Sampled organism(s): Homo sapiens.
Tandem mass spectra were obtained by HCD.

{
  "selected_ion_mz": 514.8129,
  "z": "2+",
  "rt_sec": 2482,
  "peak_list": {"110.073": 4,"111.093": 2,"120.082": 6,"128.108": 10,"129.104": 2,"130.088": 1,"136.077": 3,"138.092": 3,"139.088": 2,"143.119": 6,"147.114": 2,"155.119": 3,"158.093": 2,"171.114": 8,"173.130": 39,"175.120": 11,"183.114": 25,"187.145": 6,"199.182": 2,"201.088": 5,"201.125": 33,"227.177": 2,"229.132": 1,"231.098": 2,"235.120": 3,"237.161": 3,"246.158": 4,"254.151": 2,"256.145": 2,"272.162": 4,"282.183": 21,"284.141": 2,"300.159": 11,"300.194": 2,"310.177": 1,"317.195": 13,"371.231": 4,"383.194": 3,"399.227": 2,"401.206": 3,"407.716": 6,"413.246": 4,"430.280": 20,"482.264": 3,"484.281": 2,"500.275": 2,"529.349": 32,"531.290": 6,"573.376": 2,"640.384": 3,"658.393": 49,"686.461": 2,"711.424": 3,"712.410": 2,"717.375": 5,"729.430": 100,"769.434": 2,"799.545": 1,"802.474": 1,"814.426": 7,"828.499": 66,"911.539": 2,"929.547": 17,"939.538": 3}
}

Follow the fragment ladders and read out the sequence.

A neutral mass of 1027.611 Da follows from the precursor at m/z 514.8129 with charge 2+.

y series | from C-terminus | start H2O + H+ (19.018):
y1 175.120: +156.102 = R
y2 246.158: +71.038 = A
y3 317.195: +71.037 = A
y4 430.280: +113.085 = L/I
y5 529.349: +99.069 = V
y6 658.393: +129.044 = E
y7 729.430: +71.037 = A
y8 828.499: +99.069 = V
y9 929.547: +101.048 = T
Final y -> MH+: 99.07 = V

From a start of one proton (1.007), the b ions read from the N-terminal end:
b2 201.125: +200.118 = possibly L/I + S, or T + V (order not shown)
b3 300.194: +99.069 = V
b4 371.231: +71.037 = A
b5 500.275: +129.044 = E

Matched peptide: VTVAEVLAAR. Calculated mass: 1027.603 Da. Note that the steps do not separate L from I.

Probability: 0.99
Fragment ions: 729.430 = y7; 828.499 = y8; 658.393 = y6; 173.130 = a2; 201.125 = b2; 529.349 = y5; 183.114 = b2-H2O; 282.183 = b3-H2O; 430.280 = y4; 929.547 = y9; 317.195 = y3; 300.159 = int. VAE; 175.120 = y1; 171.114 = int. VA; 143.119 = int. VA-CO; 201.088 = int. AE; 272.162 = int. TVA; 246.158 = y2; 371.231 = b4; 640.384 = y6-H2O; 482.264 = b5-H2O; 401.206 = int. TVAE; 711.424 = y7-H2O; 158.093 = y1-NH3; 712.410 = y7-NH3; 500.275 = b5; 300.194 = b3; 399.227 = int. VAEV; 911.539 = y9-H2O; 254.151 = int. TVA-H2O; 229.132 = y2-NH3